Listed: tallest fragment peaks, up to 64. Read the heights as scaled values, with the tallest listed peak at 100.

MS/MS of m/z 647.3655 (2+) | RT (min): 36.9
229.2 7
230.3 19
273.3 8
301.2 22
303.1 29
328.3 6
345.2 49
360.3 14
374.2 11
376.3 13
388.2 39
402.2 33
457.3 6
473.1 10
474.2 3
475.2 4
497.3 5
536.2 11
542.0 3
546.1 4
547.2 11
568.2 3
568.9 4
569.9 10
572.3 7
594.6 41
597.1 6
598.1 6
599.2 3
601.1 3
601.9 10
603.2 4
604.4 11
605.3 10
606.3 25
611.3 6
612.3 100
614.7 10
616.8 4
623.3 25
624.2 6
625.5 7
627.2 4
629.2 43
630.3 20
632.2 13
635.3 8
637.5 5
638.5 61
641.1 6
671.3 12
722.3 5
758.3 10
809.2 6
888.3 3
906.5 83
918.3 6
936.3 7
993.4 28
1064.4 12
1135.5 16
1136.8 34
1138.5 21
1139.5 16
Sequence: (+229.16)-ASPSVSC(+57.02)K(+229.16) - 99%
Molecular formula: C49[13C]8H98N12[15N]2O17S
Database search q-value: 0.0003
Assigned peaks:
229.2 7 none
230.3 19 none
273.3 8 a1
301.2 22 b1
303.1 29 none
328.3 6 none
345.2 49 none
360.3 14 a2
374.2 11 none
376.3 13 y1
388.2 39 b2
402.2 33 none
457.3 6 a3
473.1 10 none
474.2 3 none
475.2 4 none
497.3 5 y7^2
536.2 11 y2
542.0 3 none
546.1 4 none
547.2 11 none
568.2 3 none
568.9 4 none
569.9 10 none
572.3 7 b4
594.6 41 none
597.1 6 none
598.1 6 none
599.2 3 none
601.1 3 none
601.9 10 none
603.2 4 none
604.4 11 none
605.3 10 none
606.3 25 y3-NH3
611.3 6 none
612.3 100 none
614.7 10 none
616.8 4 none
623.3 25 y3
624.2 6 y3 M+1
625.5 7 none
627.2 4 none
629.2 43 none
630.3 20 none
632.2 13 none
635.3 8 none
637.5 5 none
638.5 61 precursor-H2O^2
641.1 6 none
671.3 12 b5
722.3 5 y4
758.3 10 none
809.2 6 none
888.3 3 none
906.5 83 y6
918.3 6 b7
936.3 7 none
993.4 28 y7
1064.4 12 none
1135.5 16 none
1136.8 34 none
1138.5 21 none
1139.5 16 none

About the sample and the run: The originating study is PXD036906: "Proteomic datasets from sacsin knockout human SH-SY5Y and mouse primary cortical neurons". Sampled organism(s): Mus musculus. Proteins were digested with trypsin. Fragmentation used: CID. Fragment masses are of low resolution, good to about 0.5 m/z.